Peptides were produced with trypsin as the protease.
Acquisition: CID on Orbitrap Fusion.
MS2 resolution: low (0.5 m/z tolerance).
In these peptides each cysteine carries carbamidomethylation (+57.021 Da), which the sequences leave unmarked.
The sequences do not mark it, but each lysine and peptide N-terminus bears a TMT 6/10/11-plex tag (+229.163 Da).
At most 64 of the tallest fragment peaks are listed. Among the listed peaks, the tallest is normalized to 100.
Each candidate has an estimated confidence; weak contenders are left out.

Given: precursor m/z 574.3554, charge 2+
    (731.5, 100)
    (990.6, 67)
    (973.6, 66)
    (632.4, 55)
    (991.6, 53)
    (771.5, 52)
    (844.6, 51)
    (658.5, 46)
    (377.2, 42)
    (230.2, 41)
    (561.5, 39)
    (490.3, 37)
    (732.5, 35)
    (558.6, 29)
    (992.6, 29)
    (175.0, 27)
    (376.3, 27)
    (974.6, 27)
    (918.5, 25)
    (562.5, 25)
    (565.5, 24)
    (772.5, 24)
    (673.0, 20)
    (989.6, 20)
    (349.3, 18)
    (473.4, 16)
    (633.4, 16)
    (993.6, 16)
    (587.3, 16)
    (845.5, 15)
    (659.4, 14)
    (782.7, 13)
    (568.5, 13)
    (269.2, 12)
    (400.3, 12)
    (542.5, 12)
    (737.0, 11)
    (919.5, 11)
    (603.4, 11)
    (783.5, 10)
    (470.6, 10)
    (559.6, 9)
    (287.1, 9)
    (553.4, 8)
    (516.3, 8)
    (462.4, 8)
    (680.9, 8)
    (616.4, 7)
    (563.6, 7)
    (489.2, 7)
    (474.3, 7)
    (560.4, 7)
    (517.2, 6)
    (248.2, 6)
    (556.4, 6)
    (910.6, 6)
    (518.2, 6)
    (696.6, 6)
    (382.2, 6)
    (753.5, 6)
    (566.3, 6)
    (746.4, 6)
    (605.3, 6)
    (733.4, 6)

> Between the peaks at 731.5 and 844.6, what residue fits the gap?
Gap 113.1: leucine or isoleucine (L/I), residue mass 113.1.

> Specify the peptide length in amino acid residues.
Length: 8 residues.

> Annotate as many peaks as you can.
175.0 (y1+), 287.1 (y2-NH3+), 349.3 (a1+), 377.2 (b1+), 400.3 (y3-NH3+), 462.4 (a2+), 490.3 (b2+), 516.3 (y4+), 561.5 (b3+), 565.5 (prec-H2O++), 587.3 (y5+), 632.4 (b4+), 633.4 (b4+ 13C), 658.5 (y6+), 659.4 (y6+ 13C), 731.5 (b5+), 732.5 (b5+ 13C), 753.5 (y7-H2O+), 771.5 (y7+), 772.5 (y7+ 13C), 844.6 (b6+), 845.5 (b6+ 13C), 973.6 (b7+), 974.6 (b7+ 13C)

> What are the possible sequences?
FIAAVIER [0.99]

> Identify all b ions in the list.
b1, b2, b3, b4, b5, b6 and b7.

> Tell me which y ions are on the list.
y1, y4, y5, y6 and y7.

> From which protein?
VWFA and cache domain-containing protein 1 (CACHD1, Q5VU97), residues 1167 to 1174.

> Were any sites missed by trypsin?
None present.